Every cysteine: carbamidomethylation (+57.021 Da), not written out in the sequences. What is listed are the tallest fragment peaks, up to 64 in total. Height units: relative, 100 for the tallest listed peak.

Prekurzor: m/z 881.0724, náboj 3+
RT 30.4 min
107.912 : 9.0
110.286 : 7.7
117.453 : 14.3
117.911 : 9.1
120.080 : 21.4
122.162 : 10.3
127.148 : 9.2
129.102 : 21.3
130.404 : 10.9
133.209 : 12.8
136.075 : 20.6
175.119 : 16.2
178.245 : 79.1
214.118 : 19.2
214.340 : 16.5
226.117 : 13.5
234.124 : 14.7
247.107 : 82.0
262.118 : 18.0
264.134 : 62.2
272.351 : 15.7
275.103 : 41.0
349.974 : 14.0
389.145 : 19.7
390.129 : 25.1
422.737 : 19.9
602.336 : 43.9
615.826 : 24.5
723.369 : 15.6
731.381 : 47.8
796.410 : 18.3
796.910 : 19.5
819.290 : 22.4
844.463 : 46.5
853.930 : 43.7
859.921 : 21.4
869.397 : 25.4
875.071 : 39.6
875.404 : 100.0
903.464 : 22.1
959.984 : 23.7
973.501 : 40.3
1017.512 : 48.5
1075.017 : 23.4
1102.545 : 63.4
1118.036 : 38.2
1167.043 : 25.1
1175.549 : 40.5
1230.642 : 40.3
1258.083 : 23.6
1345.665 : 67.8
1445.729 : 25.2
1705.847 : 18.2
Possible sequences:
1. QYDSDNNVNFVDKEELEANKNR (99%)
Molecular formula: C110H169N33O43
Monoisotopic mass: 2640.2052 Da
Error: -3.7 ppm
Matched intensity: 63%
Precursor neutral mass: 2640.195 Da
Order not fixed by the main ion series: Q1-Y2, S4-N6, N7-V8, F10-V11, A18-N21
Fragment annotation: {"875.40": "prec-NH3^3", "1345.67": "y11", "1102.55": "y9", "264.13": "a2", "731.38": "y6", "844.46": "y7", "602.34": "y5", "275.10": "b2-NH3", "1175.55": "y20^2", "1230.64": "y10", "973.50": "y8", "875.07": "prec-H2O^3", "1118.04": "y19^2", "1167.04": "y20-NH3^2", "390.13": "b3-NH3", "615.83": "y10^2", "959.98": "y16^2", "819.29": "b7-H2O", "120.08": "immonium F", "136.08": "immonium Y", "422.74": "y7^2", "389.15": "b3-H2O", "796.91": "y13^2 13C", "214.12": "internal-NV", "796.41": "y13^2", "1705.85": "y14", "262.12": "internal-NF", "175.12": "y1", "234.12": "internal-NF-CO"}

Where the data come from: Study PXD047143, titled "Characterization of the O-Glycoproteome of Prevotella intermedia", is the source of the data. Species sampled: Prevotella intermedia ATCC 25611 = DSM 20706. Conditions of this sample: strain: ATCC 25611. The enzyme used for digestion was trypsin. Acquisition instrument: Orbitrap Fusion Lumos.